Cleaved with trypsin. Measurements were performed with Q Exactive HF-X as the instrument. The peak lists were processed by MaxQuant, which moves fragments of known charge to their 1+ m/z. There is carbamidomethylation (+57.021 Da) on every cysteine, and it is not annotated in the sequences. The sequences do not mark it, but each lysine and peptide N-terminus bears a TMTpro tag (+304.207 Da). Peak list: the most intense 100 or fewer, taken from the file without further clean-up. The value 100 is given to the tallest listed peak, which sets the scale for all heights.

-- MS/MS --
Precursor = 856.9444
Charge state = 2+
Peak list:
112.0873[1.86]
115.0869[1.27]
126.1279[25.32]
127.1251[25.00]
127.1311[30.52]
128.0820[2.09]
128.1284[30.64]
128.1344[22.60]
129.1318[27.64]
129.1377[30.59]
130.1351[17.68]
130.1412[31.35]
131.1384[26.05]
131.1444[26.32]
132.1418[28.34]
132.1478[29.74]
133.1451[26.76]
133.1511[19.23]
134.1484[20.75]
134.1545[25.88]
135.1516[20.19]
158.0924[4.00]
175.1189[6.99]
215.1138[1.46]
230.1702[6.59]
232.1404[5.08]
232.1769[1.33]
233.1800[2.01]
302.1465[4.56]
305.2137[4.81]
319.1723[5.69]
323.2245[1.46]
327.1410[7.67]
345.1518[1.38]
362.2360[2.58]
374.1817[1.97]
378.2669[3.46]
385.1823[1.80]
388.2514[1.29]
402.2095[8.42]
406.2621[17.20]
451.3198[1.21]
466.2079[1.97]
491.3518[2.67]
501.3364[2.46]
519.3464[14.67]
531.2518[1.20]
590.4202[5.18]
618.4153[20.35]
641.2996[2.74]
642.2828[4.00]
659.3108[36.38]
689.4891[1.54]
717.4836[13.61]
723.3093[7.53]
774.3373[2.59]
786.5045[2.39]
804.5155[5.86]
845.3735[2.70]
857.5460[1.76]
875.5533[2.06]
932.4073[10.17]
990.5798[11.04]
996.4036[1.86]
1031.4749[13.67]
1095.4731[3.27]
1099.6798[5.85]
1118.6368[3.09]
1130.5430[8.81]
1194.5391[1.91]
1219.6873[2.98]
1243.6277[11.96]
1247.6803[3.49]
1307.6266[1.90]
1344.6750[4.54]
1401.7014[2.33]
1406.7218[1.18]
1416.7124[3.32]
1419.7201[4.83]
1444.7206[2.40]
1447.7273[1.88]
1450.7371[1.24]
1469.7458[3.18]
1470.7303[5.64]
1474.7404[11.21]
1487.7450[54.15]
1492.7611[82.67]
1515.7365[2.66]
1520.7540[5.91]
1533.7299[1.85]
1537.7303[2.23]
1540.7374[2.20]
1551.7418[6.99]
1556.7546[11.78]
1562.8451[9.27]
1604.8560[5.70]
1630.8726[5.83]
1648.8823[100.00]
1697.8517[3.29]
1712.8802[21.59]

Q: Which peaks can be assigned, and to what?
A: 175.1189: y1 +R; 232.1404: y2 +G; 319.1723: y3 +S; 466.2079: y4 +M(ox); 723.3093: y6 +QE; 996.4036: y9 +SAD; 1095.4731: y10 +V; 1194.5391: y11 +V; 1307.6266: y12 +L; 406.2621: b1 +T; 519.3464: b2 +L; 618.4153: b3 +V; 717.4836: b4 +V; 804.5155: b5 +S; 875.5533: b6 +A; 990.5798: b7 +D; 1118.6368: b8 +Q; 1247.6803: b9 +E; 158.0924: y1-NH3; 215.1138: y2-NH3; 302.1465: y3-NH3; 402.2095: y4-CH4SO; 531.2518: y5-CH4SO; 659.3108: y6-CH4SO; 774.3373: y7-CH4SO; 845.3735: y8-CH4SO; 932.4073: y9-CH4SO; 1031.4749: y10-CH4SO; 1130.5430: y11-CH4SO; 1243.6277: y12-CH4SO; 501.3364: b2-H2O; 786.5045: b5-H2O; 1520.7540: b12-H2O; 378.2669: a1; 491.3518: a2; 590.4202: a3; 689.4891: a4; 1219.6873: a9; 1712.8802: p; 112.0873: R-NH3 immonium; 305.2137: tag ion; 126.1279: tag reporter; 127.1251: tag reporter; 127.1311: tag reporter; 128.1284: tag reporter; 128.1344: tag reporter; 129.1318: tag reporter; 129.1377: tag reporter; 130.1351: tag reporter; 130.1412: tag reporter; 131.1384: tag reporter; 131.1444: tag reporter; 132.1418: tag reporter; 132.1478: tag reporter; 133.1451: tag reporter; 133.1511: tag reporter; 134.1484: tag reporter; 134.1545: tag reporter; 135.1516: tag reporter

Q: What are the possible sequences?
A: TLVVSADQEM(ox)SGR, probability 99%

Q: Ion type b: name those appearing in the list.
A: b1, b2, b3, b4, b5, b6, b7, b8 and b9.